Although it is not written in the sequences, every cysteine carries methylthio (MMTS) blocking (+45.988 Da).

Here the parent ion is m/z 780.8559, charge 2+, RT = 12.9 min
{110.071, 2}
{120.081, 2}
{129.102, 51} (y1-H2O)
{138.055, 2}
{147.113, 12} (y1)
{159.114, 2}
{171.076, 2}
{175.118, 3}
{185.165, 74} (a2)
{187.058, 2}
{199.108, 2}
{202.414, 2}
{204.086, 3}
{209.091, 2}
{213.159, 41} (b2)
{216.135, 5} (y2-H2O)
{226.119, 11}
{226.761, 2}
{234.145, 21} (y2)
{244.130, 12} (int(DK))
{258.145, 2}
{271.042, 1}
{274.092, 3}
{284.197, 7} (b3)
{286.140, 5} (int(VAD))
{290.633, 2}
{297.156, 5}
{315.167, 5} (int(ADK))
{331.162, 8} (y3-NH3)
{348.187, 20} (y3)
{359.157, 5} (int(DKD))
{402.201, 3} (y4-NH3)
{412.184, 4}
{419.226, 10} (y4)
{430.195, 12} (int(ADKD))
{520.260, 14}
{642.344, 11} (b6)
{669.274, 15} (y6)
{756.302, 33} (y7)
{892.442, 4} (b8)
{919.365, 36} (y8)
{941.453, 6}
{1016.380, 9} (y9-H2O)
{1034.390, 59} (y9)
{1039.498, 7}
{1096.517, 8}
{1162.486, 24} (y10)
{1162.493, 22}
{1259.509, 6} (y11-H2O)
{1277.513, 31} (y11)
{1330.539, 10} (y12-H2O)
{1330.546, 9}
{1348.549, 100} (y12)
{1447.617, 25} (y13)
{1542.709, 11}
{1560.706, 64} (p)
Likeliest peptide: IVADKDYSCTANSK
P(correct): 99%
Modifications: only the fixed ones
Elemental formula: C64H105N17O24S2
Matched intensity: 85%
Cleavages seen: 12 of 13
Order taken from the database: C9-T10

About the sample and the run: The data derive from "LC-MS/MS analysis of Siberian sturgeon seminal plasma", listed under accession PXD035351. Derived from Acipenser baerii. Recorded for this sample: material: seminal plasma; treatment: LH-RH injection. Digestion protease: trypsin. The peptides were measured on Orbitrap Exploris 480.